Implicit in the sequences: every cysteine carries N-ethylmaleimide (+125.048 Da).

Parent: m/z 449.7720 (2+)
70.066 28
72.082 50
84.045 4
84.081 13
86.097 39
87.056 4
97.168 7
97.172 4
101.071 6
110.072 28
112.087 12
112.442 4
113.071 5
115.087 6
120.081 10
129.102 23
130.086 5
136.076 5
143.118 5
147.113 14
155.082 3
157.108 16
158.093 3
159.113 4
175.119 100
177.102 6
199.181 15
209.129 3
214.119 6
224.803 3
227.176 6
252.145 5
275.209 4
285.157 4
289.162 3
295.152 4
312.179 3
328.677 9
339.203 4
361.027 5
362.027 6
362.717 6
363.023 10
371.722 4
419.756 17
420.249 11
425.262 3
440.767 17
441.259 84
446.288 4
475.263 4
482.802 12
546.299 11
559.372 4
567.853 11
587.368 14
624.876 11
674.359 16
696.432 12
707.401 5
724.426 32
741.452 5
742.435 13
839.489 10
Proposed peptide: RGFILHR
Conf.: high, 90%
Modifications: none | Molecular formula: C41H67N15O8 | Mass error: -0.3 ppm | Organism: Drosophila melanogaster | Residues whose order the peaks leave open: G2-I4
Annotated peaks: [(86.097, "Imm-L/I"), (110.072, "Imm-H"), (112.087, "Imm-R-NH3"), (120.081, "Imm-F"), (157.108, "y1-H2O"), (158.093, "y1-NH3"), (175.119, "y1"), (199.181, "IL-CO internal"), (227.176, "IL internal"), (295.152, "y2-NH3"), (312.179, "y2"), (362.717, "b6^2+"), (371.722, "y6^2+"), (425.262, "y3"), (440.767, "prec-H2O^2+"), (441.259, "prec-NH3^2+"), (559.372, "a5"), (587.368, "b5"), (696.432, "a6"), (707.401, "b6-NH3"), (724.426, "b6"), (742.435, "y6")]

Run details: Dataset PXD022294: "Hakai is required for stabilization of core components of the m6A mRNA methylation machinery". Sample organism: Drosophila melanogaster. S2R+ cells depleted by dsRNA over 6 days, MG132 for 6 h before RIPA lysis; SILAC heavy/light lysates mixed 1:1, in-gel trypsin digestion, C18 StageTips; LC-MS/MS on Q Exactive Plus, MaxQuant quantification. Protein digestion was performed with trypsin. The instrument was Q Exactive Plus, and the fragmentation method was HCD.